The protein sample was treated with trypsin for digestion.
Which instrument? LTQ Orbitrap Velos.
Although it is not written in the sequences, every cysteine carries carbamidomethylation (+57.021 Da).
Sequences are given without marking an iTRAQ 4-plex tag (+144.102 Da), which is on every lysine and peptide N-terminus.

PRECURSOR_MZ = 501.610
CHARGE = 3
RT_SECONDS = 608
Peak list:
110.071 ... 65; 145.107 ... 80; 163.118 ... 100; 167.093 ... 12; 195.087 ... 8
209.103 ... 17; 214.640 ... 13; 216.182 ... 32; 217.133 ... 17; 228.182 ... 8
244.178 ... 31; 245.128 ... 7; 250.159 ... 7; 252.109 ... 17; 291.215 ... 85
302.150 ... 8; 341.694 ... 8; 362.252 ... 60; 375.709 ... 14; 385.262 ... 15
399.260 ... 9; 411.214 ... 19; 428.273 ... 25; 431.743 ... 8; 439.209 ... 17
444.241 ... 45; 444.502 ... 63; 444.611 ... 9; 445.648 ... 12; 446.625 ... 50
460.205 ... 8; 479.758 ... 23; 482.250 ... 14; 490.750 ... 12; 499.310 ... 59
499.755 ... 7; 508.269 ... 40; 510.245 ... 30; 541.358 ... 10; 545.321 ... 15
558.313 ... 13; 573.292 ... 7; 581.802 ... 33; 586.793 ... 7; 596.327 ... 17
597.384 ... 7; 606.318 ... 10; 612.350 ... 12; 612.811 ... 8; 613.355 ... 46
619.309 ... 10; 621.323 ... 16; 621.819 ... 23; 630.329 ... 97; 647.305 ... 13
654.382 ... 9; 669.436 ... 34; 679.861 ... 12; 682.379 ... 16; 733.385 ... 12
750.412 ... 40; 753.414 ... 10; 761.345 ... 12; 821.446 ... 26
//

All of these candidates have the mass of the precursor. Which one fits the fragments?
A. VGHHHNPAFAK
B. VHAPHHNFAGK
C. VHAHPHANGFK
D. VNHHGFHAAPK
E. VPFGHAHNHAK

Which one? E, VPFGHAHNHAK. Matched b and y fragment ions: 4 for A, 3 for B, 3 for C, 4 for D and 17 for E.

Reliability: 0.99
Fragment ions:
630.329 y10++
291.215 y1
145.107 tag ion
110.071 immonium H
362.252 y2
499.310 y3
613.355 y4
508.269 y8++
750.412 y5
581.802 y9++
216.182 a1
244.178 b1
510.245 internal PFGHA
821.446 y6
621.819 y10-NH3++
479.758 y7++
209.103 internal HA
252.109 internal HN
439.209 internal PFGH
217.133 internal PF-CO
596.327 y4-NH3
682.379 b5
545.321 b4
375.709 y5++
647.305 internal PFGHAH
167.093 internal GH-CO
733.385 y5-NH3
753.414 b6
654.382 a5
302.150 internal PFG
195.087 internal GH
460.205 internal HAHN
341.694 b5++
499.755 y8-NH3++
245.128 internal PF
573.292 y9-NH3++
250.159 y3++